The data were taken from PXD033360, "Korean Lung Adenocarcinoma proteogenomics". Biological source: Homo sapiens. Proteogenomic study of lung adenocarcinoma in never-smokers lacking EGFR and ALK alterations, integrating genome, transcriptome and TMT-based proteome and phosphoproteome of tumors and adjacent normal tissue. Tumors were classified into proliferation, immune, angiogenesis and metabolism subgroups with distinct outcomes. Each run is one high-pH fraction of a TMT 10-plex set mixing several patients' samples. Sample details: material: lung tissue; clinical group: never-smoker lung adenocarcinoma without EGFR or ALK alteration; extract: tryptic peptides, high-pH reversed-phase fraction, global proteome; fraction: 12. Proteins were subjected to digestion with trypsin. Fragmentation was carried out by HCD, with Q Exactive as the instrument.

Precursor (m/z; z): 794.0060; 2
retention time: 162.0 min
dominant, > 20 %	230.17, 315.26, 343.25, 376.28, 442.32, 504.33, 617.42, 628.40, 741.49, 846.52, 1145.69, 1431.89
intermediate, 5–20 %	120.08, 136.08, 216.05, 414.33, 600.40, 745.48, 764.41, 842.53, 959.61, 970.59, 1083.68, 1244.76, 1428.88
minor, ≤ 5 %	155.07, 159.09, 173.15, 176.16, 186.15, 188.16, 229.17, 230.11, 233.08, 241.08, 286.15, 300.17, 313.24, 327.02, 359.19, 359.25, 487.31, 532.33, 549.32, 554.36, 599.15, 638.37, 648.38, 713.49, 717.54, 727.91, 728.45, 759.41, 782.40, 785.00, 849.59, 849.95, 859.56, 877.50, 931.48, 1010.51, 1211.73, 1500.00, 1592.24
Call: (tmt)-IERTLQIQK(tmt)
Chance of being right: 98%
Mods: a TMT 6/10/11-plex tag on the N-terminus and a TMT 6/10/11-plex tag on K9
Calculated monoisotopic mass: 1585.9921 Da
Error: +3.4 ppm
Matched intensity: 55%
Protein's organism: Homo sapiens
Fragment assignments:
- 230.17: intact tag
- 315.26: a1+
- 343.25: b1+
- 359.25: y1-NH3+
- 376.28: y1+
- 487.31: y2-NH3+
- 504.33: y2+
- 600.40: a3+
- 617.42: y3+
- 628.40: b3+
- 728.45: y4-NH3+
- 745.48: y4+
- 785.00: precursor-H2O++
- 842.53: b5+
- 959.61: y6+
- 970.59: b6+
- 1083.68: b7+
- 1211.73: b8+
- 1244.76: y8+